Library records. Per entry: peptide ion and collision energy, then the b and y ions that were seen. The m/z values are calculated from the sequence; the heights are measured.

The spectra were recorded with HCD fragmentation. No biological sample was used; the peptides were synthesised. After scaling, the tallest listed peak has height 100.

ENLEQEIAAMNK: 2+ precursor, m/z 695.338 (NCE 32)
147.113 17 y1
244.093 98 b2
261.156 57 y2
357.177 29 b3
392.196 61 y3
452.731 2 y8²⁺
463.233 73 y4
486.219 8 b4
517.253 5 y9²⁺
534.270 100 y5
614.278 5 b5
647.354 62 y6
743.321 7 b6
776.397 71 y7
856.405 2 b7
904.456 85 y8
927.442 1 b8
998.479 9 b9
1033.498 79 y9
1146.582 33 y10

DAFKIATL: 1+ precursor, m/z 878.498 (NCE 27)
187.071 4 b2
233.150 2 y2
334.140 30 b3
462.235 37 b4
545.366 18 y5
575.319 100 b5
646.356 74 b6
692.434 8 y6
747.404 34 b7
763.471 3 y7

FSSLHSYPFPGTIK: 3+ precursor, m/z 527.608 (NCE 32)
147.113 9 y1
235.108 10 b2
258.163 12 y5²⁺
260.197 8 y2
286.645 2 b5²⁺
330.161 3 b6²⁺
361.245 4 y3
380.224 7 y7²⁺
411.693 2 b7²⁺
418.266 8 y4
460.219 4 b8²⁺
515.319 100 y5
572.283 5 b5
573.801 25 y10²⁺
630.343 2 y11²⁺
659.315 6 b6
662.387 11 y6
673.859 8 y12²⁺
717.375 31 y13²⁺
759.440 45 y7
822.378 18 b7
919.431 6 b8
922.503 12 y8
1009.535 22 y9
1066.499 3 b9
1146.594 4 y10

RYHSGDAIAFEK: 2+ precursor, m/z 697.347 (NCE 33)
147.113 57 y1
276.155 48 y2
320.172 5 b2
358.659 20 b6²⁺
394.178 84 b7²⁺
423.224 54 y3
450.720 68 b8²⁺
457.231 7 b3
486.238 100 b9²⁺
494.261 45 y4
537.764 4 y10²⁺
544.263 3 b4
559.773 10 b10²⁺
601.284 4 b5
607.345 4 y5
619.296 5 y11²⁺
624.294 11 b11²⁺
678.382 16 y6
716.311 66 b6
787.348 54 b7
850.430 3 y8
900.432 47 b8
937.463 5 y9
971.469 85 b9
1074.521 5 y10
1118.538 40 b10
1237.585 3 y11
1247.580 31 b11